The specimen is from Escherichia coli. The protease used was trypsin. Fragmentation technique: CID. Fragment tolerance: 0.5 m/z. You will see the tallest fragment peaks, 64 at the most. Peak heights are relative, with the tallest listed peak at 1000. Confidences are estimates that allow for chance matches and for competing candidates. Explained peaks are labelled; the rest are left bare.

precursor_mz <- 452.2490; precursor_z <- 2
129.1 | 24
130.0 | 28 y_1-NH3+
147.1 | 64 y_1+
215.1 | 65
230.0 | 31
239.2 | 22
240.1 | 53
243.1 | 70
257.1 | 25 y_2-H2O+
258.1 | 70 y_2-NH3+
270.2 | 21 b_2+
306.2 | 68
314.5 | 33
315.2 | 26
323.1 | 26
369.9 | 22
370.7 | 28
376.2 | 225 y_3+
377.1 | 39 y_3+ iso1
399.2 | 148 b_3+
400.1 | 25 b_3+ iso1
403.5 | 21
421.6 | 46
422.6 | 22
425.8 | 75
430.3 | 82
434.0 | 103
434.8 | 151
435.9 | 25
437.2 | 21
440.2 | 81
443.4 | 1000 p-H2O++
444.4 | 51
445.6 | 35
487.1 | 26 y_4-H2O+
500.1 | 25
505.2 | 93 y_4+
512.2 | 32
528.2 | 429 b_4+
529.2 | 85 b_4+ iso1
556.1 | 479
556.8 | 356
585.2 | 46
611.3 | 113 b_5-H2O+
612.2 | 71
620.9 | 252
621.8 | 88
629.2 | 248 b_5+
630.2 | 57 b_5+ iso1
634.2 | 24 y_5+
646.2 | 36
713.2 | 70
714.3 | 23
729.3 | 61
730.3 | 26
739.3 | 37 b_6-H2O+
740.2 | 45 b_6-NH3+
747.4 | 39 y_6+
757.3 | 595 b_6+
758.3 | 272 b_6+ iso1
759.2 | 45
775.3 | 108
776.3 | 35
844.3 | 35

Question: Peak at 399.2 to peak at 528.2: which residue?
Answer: The spacing comes out at 129.0. That corresponds to glutamate (E), residue mass 129.0.

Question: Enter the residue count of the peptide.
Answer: A total of 7 residues.

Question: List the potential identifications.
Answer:
1. RIEETQK | 99%

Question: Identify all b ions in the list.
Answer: b2, b3, b4, b5 and b6.

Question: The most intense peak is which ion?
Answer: The peak at m/z 443.4 is the ion p-H2O++, which here means the whole peptide after loss of water.